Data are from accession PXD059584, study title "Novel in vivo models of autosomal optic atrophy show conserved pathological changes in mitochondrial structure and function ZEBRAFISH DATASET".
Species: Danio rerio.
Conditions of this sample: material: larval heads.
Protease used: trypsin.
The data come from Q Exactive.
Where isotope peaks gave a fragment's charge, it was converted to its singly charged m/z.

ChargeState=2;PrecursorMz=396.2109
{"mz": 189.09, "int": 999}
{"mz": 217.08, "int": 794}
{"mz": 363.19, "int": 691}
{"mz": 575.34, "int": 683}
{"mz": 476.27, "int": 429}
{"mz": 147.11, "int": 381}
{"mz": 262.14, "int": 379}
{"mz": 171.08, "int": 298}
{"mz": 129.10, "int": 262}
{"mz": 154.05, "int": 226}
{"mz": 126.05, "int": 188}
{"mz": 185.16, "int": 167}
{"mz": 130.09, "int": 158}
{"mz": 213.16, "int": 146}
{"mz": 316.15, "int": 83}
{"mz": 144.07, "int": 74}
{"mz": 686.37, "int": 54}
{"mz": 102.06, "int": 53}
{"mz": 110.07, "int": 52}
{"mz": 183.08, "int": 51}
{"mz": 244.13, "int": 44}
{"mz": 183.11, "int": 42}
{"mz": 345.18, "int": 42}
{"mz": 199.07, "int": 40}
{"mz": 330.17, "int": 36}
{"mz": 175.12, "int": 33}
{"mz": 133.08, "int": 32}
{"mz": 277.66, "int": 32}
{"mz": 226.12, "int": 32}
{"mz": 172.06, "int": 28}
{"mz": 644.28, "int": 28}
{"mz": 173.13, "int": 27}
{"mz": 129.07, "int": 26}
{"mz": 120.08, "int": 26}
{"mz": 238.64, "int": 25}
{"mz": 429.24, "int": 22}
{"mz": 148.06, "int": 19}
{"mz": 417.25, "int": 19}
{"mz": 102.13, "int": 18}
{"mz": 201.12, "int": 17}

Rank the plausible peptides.
SEVITDK
Confidence: 0.95

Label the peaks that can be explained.
147.11: y1
262.14: y2
363.19: y3
476.27: y4
238.64: y4++
575.34: y5
217.08: b2
316.15: b3
429.24: b4
129.10: y1-H2O
130.09: y1-NH3
244.13: y2-H2O
345.18: y3-H2O
686.37: y6-H2O
199.07: b2-H2O
189.09: a2
185.16: int VI-CO
213.16: int VI
330.17: int ITD
102.06: immonium E

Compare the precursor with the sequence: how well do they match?
Theoretical m/z 396.2109; mass error 0.0 ppm.

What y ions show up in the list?
y1, y2, y3, y4 and y5.